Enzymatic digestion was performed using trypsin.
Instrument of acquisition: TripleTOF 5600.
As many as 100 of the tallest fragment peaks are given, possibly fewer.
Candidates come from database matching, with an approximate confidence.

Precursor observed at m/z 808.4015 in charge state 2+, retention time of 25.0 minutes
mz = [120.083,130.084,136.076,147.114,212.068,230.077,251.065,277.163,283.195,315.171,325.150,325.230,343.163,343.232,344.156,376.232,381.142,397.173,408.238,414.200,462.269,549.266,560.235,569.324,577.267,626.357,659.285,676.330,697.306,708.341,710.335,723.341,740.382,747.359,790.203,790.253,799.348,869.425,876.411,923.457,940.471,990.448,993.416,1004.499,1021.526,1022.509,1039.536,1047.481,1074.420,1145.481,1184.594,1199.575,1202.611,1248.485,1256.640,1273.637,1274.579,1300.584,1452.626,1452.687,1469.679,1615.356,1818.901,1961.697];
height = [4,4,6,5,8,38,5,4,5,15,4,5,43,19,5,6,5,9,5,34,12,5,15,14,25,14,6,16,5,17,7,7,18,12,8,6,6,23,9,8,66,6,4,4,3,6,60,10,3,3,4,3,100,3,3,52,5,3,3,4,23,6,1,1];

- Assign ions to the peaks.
  147.114 y1 +K
343.232 y3 +PV
569.324 y5 +PE
626.357 y6 +G
740.382 y7 +N
869.425 y8 +E
940.471 y9 +A
1039.536 y10 +V
1202.611 y11 +Y
1273.637 y12 +A
230.077 b2 +DN
343.163 b3 +L
414.200 b4 +A
577.267 b5 +Y
676.330 b6 +V
747.359 b7 +A
876.411 b8 +E
990.448 b9 +N
1047.481 b10 +G
1469.679 b14
130.084 y1-NH3
923.457 y9-NH3
1021.526 y10-H2O
1022.509 y10-NH3
1184.594 y11-H2O
1256.640 y12-NH3
212.068 b2-H2O
325.150 b3-H2O
397.173 b4-NH3
560.235 b5-NH3
1452.687 b14-NH3
315.171 a3
549.266 a5
136.076 immonium Y

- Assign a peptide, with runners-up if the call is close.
  DNLAYVAENGPEPVK [99%]

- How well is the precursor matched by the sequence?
  From the calculated m/z, 808.4018, an error of -0.3 ppm follows.